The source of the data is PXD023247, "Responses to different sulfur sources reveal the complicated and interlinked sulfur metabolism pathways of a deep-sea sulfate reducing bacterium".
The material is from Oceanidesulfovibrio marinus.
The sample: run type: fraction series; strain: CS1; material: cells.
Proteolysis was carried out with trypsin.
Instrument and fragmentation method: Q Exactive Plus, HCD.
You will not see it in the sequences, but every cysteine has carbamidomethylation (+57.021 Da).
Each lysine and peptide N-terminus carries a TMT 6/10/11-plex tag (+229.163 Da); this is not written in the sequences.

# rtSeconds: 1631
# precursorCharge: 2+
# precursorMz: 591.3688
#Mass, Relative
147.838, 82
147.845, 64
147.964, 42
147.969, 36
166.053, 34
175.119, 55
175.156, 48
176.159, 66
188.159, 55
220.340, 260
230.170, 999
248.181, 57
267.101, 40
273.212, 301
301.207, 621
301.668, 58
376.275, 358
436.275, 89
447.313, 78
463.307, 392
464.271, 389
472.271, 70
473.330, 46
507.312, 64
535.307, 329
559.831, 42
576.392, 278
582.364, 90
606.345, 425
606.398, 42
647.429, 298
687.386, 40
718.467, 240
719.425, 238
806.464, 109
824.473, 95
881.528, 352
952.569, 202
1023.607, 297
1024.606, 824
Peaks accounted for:
| m/z | ion |
|---|---|
| 376.275 | y1 +K |
| 463.307 | y2 +S |
| 576.392 | y3 +L |
| 647.429 | y4 +A |
| 718.467 | y5 +A |
| 881.528 | y6 +Y |
| 301.207 | b1 +A |
| 464.271 | b2 +Y |
| 535.307 | b3 +A |
| 606.345 | b4 +A |
| 719.425 | b5 +L |
| 806.464 | b6 +S |
| 273.212 | a1 |
| 436.275 | a2 |
| 507.312 | a3 |
| 582.364 | precursor-H2O++ |
| 230.170 | tag ion |
First choice: AYAALSK (confident)
Mods: only the fixed ones
Elemental formula: C49[13C]8H94N10[15N]2O14
Theoretical neutral mass: 1180.7222 Da
Intensity explained: 68%
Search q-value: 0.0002
Neutral mass: 1180.723 Da